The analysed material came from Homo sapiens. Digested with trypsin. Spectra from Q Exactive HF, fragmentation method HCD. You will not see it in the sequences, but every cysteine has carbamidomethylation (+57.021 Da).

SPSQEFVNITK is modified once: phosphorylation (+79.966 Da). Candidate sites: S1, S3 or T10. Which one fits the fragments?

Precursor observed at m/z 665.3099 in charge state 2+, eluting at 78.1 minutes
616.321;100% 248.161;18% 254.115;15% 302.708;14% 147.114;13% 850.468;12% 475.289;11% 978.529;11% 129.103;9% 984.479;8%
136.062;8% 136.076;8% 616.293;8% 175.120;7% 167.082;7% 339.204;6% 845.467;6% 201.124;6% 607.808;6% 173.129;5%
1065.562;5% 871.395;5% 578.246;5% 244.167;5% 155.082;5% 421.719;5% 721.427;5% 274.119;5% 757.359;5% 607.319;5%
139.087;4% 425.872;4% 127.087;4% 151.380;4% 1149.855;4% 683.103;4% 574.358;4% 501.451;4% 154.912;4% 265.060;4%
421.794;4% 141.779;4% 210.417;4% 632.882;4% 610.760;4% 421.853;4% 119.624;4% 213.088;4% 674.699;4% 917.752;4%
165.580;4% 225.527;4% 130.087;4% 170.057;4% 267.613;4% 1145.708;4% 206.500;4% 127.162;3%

Evidence: b2 at 265.060 and y9 at 1065.562. Fits S1. Does not fit S3. Looking at y2 at 248.161, y4 at 475.289 and y7 at 850.468, the match is with S1, not with T10. The location is S1: S(ph)PSQEFVNITK.

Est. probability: 0.99
Fragment annotation:
147.11 → y1
248.16 → y2
475.29 → y4
574.36 → y5
721.43 → y6
850.47 → y7
978.53 → y8
1065.56 → y9
265.06 → b2
129.10 → y1-H2O
130.09 → y1-NH3
167.08 → b2-H3PO4
254.12 → b3-H3PO4
757.36 → b7-H3PO4
871.40 → b8-H3PO4
984.48 → b9-H3PO4
616.32 → precursor-H3PO4(2+)